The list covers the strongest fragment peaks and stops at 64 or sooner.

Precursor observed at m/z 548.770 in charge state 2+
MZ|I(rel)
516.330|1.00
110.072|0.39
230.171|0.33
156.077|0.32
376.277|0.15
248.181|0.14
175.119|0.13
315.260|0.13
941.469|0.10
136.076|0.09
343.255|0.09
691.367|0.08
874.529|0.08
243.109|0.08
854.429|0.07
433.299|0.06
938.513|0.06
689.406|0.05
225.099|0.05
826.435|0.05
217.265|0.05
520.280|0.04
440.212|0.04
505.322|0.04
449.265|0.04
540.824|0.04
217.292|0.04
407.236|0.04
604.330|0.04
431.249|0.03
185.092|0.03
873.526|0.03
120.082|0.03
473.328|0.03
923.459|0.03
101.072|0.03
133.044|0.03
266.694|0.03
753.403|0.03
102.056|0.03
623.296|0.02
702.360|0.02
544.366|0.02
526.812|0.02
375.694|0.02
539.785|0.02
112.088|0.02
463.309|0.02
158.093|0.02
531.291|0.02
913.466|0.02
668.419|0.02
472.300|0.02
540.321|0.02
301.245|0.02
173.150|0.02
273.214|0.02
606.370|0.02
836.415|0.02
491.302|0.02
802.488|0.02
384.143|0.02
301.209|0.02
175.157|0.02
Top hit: (tmt)-LC(cam)TSYSH, very likely, 95%
Formula: C44[13C]4H74N11[15N]O15S
Share of listed intensity explained: 41%
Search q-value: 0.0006
Observed mass: 1095.525 Da
Residues whose order the peaks leave open: C2-T3
Ions assigned: 156.077 [y1]; 243.109 [y2]; 343.255 [b1]; 604.330 [b3]; 691.367 [b4]; 854.429 [b5]; 941.469 [b6]; 225.099 [y2-18]; 836.415 [b5-18]; 923.459 [b6-18]; 315.260 [a1]; 826.435 [a5]; 913.466 [a6]; 110.072 [immonium H]; 133.044 [immonium C(cam)]; 136.076 [immonium Y]; 230.171 [cleaved tag]

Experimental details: The sample analysed here came from Rattus norvegicus. Conditions of this sample: material: adenohypophysis; multiplexed conditions: negative control and GnRH (gonadorelin) treated. Proteolysis was carried out with trypsin. Fragmentation: HCD; instrument: Q Exactive HF.